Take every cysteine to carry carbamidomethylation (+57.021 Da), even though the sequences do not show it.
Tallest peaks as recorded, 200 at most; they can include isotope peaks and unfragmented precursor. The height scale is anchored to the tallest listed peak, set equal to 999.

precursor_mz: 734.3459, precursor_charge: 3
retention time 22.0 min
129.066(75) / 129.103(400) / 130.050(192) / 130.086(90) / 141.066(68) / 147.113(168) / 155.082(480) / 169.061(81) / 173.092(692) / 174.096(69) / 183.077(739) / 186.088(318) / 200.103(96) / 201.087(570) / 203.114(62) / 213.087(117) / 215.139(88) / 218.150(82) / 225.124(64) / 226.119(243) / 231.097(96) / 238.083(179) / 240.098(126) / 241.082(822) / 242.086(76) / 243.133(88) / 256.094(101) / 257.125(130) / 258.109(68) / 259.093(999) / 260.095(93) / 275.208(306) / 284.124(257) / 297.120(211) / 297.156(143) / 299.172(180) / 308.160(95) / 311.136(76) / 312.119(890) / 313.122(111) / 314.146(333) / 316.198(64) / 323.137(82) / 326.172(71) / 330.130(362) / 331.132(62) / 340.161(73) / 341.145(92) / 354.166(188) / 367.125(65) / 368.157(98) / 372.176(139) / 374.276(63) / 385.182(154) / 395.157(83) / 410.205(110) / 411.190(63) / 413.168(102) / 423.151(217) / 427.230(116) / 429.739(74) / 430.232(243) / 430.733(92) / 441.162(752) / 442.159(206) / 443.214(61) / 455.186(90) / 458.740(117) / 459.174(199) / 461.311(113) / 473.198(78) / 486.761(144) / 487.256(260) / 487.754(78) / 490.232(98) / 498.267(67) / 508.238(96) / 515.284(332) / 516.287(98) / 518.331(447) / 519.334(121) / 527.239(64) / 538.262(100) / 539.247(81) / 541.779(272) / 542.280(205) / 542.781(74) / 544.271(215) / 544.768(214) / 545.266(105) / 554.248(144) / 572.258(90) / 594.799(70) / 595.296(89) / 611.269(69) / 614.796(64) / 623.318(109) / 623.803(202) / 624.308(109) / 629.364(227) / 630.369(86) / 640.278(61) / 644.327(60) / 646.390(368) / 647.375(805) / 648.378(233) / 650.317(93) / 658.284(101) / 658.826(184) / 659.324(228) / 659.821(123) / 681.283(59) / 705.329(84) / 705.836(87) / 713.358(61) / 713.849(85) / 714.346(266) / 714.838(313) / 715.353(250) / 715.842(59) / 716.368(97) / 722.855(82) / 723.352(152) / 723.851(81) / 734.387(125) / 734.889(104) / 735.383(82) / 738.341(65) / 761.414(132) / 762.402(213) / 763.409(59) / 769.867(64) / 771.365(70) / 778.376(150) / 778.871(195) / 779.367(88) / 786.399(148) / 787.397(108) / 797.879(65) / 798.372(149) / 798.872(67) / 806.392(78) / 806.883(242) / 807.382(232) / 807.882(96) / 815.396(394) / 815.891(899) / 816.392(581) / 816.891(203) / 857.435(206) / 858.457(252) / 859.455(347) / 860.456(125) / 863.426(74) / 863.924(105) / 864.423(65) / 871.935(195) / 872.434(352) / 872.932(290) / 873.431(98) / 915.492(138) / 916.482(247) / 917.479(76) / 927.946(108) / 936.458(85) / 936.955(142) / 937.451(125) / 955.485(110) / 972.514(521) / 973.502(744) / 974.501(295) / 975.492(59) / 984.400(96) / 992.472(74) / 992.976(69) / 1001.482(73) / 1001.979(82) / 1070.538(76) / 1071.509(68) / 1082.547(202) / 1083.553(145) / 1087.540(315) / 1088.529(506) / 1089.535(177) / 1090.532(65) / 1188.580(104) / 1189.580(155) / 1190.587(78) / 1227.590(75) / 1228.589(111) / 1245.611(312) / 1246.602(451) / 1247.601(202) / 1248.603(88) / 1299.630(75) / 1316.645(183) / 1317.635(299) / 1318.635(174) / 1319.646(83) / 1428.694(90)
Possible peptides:
  EAEELGQQAGTNGGPDQ[Deamidated]GSVKK - 65%
  EAEELGQQAGTN[Deamidated]GGPDQGSVKK - 30%
Too few site-determining ions to place the modification firmly.
Source protein: Gap junction alpha-8 protein (GJA8, P48165)
Organism: Homo sapiens
Measured neutral mass: 2200.016 Da
Peak assignments (top candidate):
internal AG	129.066
y1-H2O+	129.103
y1-NH3+	130.086
y1+	147.113
internal GP	155.082
a2+	173.092
a2+ iso1	174.096
b2-H2O+	183.077
internal GQ	186.088
internal QA	200.103
b2+	201.087
internal PD	213.087
internal EL-CO	215.139
internal EL-H2O	225.124
internal EE-CO	231.097
internal EE-H2O	241.082
internal EE-H2O iso1	242.086
internal EL	243.133
internal QQ	257.125
internal EE	259.093
internal EE iso1	260.095
y2+	275.208
internal LGQ	299.172
b3-H2O+	312.119
b3-H2O+ iso1	313.122
internal GQQ	314.146
b3+	330.130
b3+ iso1	331.132
internal EEL-H2O	354.166
internal EEL	372.176
y3+	374.276
internal GQQA	385.182
internal LGQQ	427.230
y8++	430.232
y8++ iso1	430.733
b4-H2O+	441.162
internal AEEL	443.214
y9++	458.740
b4+	459.174
y4+	461.311
y10++	487.256
y10++ iso1	487.754
y5+	518.331
y5+ iso1	519.334
y11++	544.271
b5-H2O+	554.248
b5+	572.258
y12++	594.799
y12++ iso1	595.296
b6-H2O+	611.269
y13-NH3++	614.796
y6-H2O+	629.364
y6-H2O+ iso1	630.369
y6+	647.375
y6+ iso1	648.378
y14-NH3++	650.317
y14++	658.826
y14++ iso1	659.324
y14++ iso2	659.821
y15-H2O++	713.849
y15-NH3++	714.346
y15++	722.855
y7+	762.402
y7+ iso1	763.409
y16-NH3++	778.376
y17-H2O++	806.392
y17-NH3++	806.883
y17-NH3++ iso1	807.382
y17-NH3++ iso2	807.882
y17++	815.396
y8+	859.455
y8+ iso1	860.456
y18-NH3++	863.426
y18-NH3++ iso1	863.924
y18-NH3++ iso2	864.423
y18++	871.935
y18++ iso1	872.434
y18++ iso2	872.932
y18++ iso3	873.431
y9+	916.482
y9+ iso1	917.479
y19-NH3++	927.946
y19++	936.458
y19++ iso1	936.955
y19++ iso2	937.451
y10-H2O+	955.485
y10+	973.502
y10+ iso1	974.501
y20-NH3++	992.472
y20-NH3++ iso1	992.976
y11+	1087.540
y12+	1188.580
y13-H2O+	1227.590
y13-NH3+	1228.589
y13+	1245.611
y14-NH3+	1299.630
y14+	1316.645

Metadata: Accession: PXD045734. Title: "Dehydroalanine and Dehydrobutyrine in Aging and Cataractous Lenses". The specimen is from Homo sapiens. Sample details: material: lens fiber cells; extract: urea-insoluble fraction. Digestion: trypsin. MS/MS on Q Exactive, fragmentation by HCD.